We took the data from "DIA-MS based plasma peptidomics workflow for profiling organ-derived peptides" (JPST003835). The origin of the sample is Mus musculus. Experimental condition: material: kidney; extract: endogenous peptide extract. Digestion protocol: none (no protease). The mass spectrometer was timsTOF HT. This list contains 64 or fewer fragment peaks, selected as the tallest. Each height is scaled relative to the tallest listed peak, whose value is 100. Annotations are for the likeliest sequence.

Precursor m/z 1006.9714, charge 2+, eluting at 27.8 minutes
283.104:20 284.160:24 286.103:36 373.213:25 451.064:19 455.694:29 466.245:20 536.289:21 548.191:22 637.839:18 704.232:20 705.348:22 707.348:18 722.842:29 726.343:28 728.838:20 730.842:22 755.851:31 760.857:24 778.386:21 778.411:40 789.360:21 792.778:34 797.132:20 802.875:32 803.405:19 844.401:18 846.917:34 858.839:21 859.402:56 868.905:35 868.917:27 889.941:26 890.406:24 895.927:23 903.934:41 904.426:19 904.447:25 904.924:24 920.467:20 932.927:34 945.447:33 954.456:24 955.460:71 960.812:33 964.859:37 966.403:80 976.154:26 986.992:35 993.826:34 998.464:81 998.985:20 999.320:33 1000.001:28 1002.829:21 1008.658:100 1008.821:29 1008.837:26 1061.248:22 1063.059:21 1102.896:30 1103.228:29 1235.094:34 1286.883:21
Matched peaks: y8 = 707.348, y9 = 778.386, b5 = 548.191, b18 2+ = 903.934, b19 2+ = 954.456, y4-H2O = 373.213, y17-NH3 2+ = 846.917, y18-H2O 2+ = 889.941, y18-NH3 2+ = 890.406, b3-H2O = 286.103, b14-H2O 2+ = 730.842, b16-H2O 2+ = 802.875, b17-H2O 2+ = 859.402, b19-H2O 2+ = 945.447, parent-NH3 2+ = 998.464
Ranked matches:
* TDSEDSRFPTVATAGSLATS, very likely, 90%
Mods: none; Calculated mass: 2011.9334 Da; Matched intensity: 26%; Observed mass: 2011.928 Da; Residues the ladder does not order: T1-D5, S6-V11, T13-A18